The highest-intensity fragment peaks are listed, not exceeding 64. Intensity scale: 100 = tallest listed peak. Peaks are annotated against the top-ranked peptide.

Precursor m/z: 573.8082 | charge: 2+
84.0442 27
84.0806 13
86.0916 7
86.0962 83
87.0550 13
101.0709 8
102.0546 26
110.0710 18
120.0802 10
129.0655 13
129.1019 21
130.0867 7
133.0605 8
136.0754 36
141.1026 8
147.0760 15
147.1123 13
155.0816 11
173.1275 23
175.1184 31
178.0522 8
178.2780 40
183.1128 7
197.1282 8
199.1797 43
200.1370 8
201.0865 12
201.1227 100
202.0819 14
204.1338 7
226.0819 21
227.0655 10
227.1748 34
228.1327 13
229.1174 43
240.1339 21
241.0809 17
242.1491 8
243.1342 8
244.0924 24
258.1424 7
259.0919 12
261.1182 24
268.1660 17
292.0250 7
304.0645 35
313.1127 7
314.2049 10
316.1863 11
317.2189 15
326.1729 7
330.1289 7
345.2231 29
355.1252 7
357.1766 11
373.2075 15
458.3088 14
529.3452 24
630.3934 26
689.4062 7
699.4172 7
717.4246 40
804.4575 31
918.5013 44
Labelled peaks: y1 +R at 175.1184, y3 +GI at 345.2231, y4 +I at 458.3088, y5 +A at 529.3452, y6 +T at 630.3934, y7 +S at 717.4246, y8 +S at 804.4575, y9 +N at 918.5013, b2 +VE at 229.1174, y7-18 at 699.4172, a2 at 201.1227, int. AIG at 242.1491, int. STAI at 373.2075, imm(E-18) at 84.0442, imm(L/I) at 86.0962, imm(N) at 87.0550, imm(E) at 102.0546
Shortlist:
1. VENSSTAIGIR 0.99
Molecular formula: C47H83N15O18; Protein: Proteasome subunit alpha type-3 (PSMA3, P25788); Location: 31-41; Observed mass: 1145.602 Da; Peptide ends: one end was not made by the enzyme; Order not fixed by the main ion series: V1-E2, G9-I10

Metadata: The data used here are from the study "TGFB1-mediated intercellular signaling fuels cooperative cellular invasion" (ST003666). Derived from Homo sapiens. The study asks how leader and follower cell subpopulations, isolated from a collectively invading cancer cell population by image-guided selection (SaGA), communicate during cooperative invasion. Conditioned media from the two subpopulations were compared by label-free proteomics to define differences in their secreted proteins. Peptides were produced with trypsin as the protease. Mass spectrometer Thermo Orbitrap Fusion Lumos Tribrid, fragmentation HCD.